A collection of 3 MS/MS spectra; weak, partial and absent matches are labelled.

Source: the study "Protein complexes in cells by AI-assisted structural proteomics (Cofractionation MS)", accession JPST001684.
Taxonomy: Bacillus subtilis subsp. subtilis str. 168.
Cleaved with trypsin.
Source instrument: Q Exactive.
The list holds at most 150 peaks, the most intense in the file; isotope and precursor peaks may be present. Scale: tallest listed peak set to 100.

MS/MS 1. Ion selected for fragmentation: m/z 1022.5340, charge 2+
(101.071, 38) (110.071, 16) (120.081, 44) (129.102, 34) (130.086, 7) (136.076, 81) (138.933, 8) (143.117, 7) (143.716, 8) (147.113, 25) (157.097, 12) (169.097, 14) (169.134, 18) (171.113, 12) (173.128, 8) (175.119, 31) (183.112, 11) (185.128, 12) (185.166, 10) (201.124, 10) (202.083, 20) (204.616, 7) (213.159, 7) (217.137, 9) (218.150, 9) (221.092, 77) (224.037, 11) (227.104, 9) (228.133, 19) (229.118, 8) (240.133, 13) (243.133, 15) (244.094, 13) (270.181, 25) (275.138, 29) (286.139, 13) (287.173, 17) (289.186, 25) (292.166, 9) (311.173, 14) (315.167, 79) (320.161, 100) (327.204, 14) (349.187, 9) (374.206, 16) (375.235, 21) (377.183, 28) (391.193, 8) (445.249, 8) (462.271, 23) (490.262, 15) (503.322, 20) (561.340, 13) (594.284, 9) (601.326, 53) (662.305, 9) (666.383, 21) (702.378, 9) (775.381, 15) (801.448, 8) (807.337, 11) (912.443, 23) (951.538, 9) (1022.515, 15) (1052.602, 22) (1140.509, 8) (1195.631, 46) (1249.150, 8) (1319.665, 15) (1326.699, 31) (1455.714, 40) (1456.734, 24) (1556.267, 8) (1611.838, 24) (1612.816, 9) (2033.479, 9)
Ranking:
#1 YGVLGVEME[Methyl]TTALYTLAAK [80%]
Peaks accounted for:
y1	147.113
y2	218.150
y3	289.186
y5	503.322
y6	666.383
y10	1052.602
y12	1326.699
y15	1611.838
b2	221.092
b3	320.161
b5	490.262
y1-H2O	129.102
y1-NH3	130.086
y2-NH3	201.124
a3	292.166
a5	462.271
int. GVL	270.181
int. GVE	286.139
int. GVLG	327.204
imm. Y	136.076

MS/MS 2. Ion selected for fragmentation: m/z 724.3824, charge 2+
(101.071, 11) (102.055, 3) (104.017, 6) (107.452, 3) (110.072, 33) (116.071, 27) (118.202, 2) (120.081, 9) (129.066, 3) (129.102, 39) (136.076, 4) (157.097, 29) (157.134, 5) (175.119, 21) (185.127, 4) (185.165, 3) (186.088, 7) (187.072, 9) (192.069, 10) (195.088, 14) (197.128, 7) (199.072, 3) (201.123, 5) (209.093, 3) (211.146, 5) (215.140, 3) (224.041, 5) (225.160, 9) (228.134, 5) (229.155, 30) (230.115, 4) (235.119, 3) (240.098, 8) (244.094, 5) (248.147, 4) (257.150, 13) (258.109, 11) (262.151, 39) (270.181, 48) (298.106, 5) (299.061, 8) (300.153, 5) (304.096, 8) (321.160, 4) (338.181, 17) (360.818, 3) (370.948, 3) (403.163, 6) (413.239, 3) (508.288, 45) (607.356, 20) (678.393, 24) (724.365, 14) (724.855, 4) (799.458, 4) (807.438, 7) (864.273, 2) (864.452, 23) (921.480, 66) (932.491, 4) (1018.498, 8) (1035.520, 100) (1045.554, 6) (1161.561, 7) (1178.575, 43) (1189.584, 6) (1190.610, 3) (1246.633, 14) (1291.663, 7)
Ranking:
#1 GVLE[Methyl]NGGEAVGLYR [90%]
Backbone bonds with an ion: 11 of 13
Peaks accounted for:
y1	175.119
y2	338.181
y4	508.288
y5	607.356
y6	678.393
y7	807.438
y8	864.452
y9	921.480
y10	1035.520
y11	1178.575
y12	1291.663
b2	157.097
b3	270.181
b4	413.239
y10-NH3	1018.498
y11-NH3	1161.561
a2	129.102
int. GE	187.072
int. AVG	228.134
int. LE[Methyl]-CO	229.155
int. E[Methyl]N-CO	230.115
int. E[Methyl]N-H2O	240.098
int. GGE	244.094
int. LE[Methyl]	257.150
int. E[Methyl]N	258.109
int. EAV	300.153
imm. E	102.055
imm. Y	136.076

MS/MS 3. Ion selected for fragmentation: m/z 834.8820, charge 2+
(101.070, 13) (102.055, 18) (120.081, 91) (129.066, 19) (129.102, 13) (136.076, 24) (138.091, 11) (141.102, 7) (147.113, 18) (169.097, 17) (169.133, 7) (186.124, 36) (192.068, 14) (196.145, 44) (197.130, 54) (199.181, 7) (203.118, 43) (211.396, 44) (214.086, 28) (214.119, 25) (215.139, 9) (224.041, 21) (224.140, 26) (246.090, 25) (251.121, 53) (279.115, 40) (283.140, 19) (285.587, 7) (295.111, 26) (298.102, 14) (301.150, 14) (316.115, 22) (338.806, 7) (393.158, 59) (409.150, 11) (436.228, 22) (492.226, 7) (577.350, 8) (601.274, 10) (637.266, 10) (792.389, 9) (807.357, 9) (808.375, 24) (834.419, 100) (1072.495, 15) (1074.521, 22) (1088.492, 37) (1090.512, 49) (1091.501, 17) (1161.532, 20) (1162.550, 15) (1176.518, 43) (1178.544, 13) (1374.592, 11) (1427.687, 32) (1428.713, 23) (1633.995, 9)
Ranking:
#1 FMNVSPANP[Oxidation]GW[Oxidation]FNR [40%]
Peaks accounted for:
y3	436.228
y6	808.375
y9	1090.512
b2	279.115
b3	393.158
b4	492.226
a2	251.121
int. PAN	283.140
int. NVS	301.150
imm. F	120.081